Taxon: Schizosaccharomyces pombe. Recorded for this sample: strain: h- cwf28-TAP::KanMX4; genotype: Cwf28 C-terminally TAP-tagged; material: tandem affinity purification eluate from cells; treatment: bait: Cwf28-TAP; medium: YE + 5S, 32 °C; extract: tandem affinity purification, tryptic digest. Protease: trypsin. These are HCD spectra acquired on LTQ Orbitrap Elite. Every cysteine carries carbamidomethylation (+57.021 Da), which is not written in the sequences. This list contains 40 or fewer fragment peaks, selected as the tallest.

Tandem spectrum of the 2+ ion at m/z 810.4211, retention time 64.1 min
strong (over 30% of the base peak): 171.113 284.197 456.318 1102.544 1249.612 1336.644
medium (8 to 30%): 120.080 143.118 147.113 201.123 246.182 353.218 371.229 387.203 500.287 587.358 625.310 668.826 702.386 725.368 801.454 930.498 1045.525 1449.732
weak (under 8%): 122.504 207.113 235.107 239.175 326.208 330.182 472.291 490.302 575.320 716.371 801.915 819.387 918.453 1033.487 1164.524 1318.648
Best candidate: AVLSFGDEVDMPIVK (99%)
Modifications: none
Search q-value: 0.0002
From protein: Peptidylprolyl isomerase cyp7 (cyp7, O42941)
Residues: 211-225
Assignments: 147.113 y1+, 246.182 y2+, 456.318 y4+, 587.358 y5+, 702.386 y6+, 801.454 y7+, 930.498 y8+, 1045.525 y9+, 1102.544 y10+, 1249.612 y11+, 625.310 y11++, 1336.644 y12+, 668.826 y12++, 1449.732 y13+, 725.368 y13++, 171.113 b2+, 284.197 b3+, 371.229 b4+, 575.320 b6+, 819.387 b8+, 918.453 b9+, 1033.487 b10+, 1164.524 b11+, 353.218 b4-H2O+, 500.287 b5-H2O+, 143.118 a2+, 801.915 precursor-NH3++, 201.123 internal LS, 207.113 internal SF-CO, 235.107 internal SF, 120.080 immonium F